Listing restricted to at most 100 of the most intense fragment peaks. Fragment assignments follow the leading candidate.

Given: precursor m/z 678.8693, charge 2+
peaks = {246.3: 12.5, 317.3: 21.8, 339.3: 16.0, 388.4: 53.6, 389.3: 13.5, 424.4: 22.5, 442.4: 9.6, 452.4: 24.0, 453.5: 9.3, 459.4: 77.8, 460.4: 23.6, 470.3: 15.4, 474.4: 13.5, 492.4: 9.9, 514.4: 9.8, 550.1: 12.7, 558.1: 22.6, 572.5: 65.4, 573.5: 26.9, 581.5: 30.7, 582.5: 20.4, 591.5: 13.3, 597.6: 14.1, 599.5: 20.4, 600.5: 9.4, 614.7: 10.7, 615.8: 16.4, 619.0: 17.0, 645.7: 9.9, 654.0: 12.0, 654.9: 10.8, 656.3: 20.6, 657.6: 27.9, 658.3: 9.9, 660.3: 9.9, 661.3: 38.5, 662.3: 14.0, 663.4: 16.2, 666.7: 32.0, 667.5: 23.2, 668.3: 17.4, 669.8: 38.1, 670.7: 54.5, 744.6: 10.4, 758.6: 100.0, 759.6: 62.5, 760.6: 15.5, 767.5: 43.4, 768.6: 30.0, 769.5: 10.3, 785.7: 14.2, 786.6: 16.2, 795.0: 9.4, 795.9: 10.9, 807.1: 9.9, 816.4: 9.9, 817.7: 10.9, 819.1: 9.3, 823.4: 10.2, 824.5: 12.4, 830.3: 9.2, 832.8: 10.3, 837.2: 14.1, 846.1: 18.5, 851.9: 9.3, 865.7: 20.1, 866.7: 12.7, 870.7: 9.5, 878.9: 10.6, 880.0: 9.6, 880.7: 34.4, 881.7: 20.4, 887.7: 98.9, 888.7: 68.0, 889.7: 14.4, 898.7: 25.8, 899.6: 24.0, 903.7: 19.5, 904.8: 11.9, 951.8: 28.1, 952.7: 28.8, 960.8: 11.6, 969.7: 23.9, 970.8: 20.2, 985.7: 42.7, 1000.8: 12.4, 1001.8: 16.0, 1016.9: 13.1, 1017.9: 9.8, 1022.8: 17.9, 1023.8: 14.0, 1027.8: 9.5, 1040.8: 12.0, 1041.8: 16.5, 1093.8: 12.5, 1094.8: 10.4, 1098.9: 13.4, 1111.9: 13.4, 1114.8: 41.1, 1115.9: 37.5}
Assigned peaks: 246.3 = y2 | 317.3 = y3 | 388.4 = y4 | 459.4 = y5 | 572.5 = y6 | 758.6 = y7 | 887.7 = y8 | 1000.8 = y9 | 1114.8 = y11 | 558.1 = y11^2 | 470.3 = b5 | 599.5 = b6 | 898.7 = b8 | 969.7 = b9 | 339.3 = b4-18 | 452.4 = b5-18 | 581.5 = b6-18 | 767.5 = b7-18 | 442.4 = a5 or y5-17 | 1040.8 = b10 or y10-17 | 669.8 = precursor-18^2 | 389.3 = y4 iso1 | 453.5 = b5-18 iso1 | 460.4 = y5 iso1 | 573.5 = y6 iso1 | 600.5 = b6 iso1 | 759.6 = y7 iso1 | 888.7 = y8 iso1
Suggested sequence: ELGGLEWLAAAAR
Match confidence: very high
Modifications: none
Calculated monoisotopic mass: 1355.7197 Da
Share of listed intensity explained: 45%

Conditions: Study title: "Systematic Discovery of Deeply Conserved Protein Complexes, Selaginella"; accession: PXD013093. The sample under study is from Selaginella moellendorffii. Sample details: run type: fraction series; material: green tissue; extract: native protein extract, size exclusion chromatography; fraction: SEC fraction 20. The proteins were cleaved with trypsin. Which instrument? Orbitrap Fusion Lumos. The fragment scans are low resolution (about ±0.5 m/z).